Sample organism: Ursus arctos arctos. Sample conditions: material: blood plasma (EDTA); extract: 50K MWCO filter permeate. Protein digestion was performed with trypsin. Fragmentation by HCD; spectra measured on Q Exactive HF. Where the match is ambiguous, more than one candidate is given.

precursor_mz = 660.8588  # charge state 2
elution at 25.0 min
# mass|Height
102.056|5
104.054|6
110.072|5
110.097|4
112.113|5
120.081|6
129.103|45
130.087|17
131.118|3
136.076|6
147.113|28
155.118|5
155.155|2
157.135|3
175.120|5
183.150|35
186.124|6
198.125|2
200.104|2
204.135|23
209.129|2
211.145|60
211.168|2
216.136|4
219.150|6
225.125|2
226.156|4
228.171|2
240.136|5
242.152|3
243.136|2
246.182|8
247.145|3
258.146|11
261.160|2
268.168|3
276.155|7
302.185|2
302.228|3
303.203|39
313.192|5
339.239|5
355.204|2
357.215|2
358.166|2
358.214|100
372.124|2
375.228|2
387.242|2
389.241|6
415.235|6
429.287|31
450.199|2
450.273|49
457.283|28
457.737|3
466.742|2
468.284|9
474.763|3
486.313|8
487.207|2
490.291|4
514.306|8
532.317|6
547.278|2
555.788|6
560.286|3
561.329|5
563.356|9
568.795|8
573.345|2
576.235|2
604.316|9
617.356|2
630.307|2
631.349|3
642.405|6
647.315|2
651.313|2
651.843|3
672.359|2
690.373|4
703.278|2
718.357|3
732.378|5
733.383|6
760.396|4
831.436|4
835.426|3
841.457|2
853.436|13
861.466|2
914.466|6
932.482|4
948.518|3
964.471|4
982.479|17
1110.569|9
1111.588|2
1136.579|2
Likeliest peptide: (+26.02)-LAKEYEATLEK
Confidence: more likely than not, 65%
Also possible: none found
Neutral mass: 1319.703 Da
Fragment ions: E immonium at 102.056, a(1) at 112.113, y(1)-H2O at 129.103, y(1)-NH3 at 130.087, Y immonium at 136.076, y(1) at 147.113, a(2) at 183.150, b(2) at 211.145, internal-LE-H2O at 225.125, internal-LE at 243.136, y(2)-H2O at 258.146, y(2) at 276.155, b(3) at 339.239, y(3) at 389.241, b(4)-H2O at 450.273, b(8)-H2O^2 at 457.737, b(8)^2 at 466.742, b(4) at 468.284, y(4) at 490.291, y(9)-NH3^2 at 547.278, y(9)^2 at 555.788, y(5) at 561.329, b(5) at 631.349, y(6)-H2O at 672.359, y(6) at 690.373, b(6) at 760.396, b(7) at 831.436, y(7)-H2O at 835.426, y(7) at 853.436, b(8)-H2O at 914.466, b(8) at 932.482, y(8)-H2O at 964.471, y(8) at 982.479, y(9) at 1110.569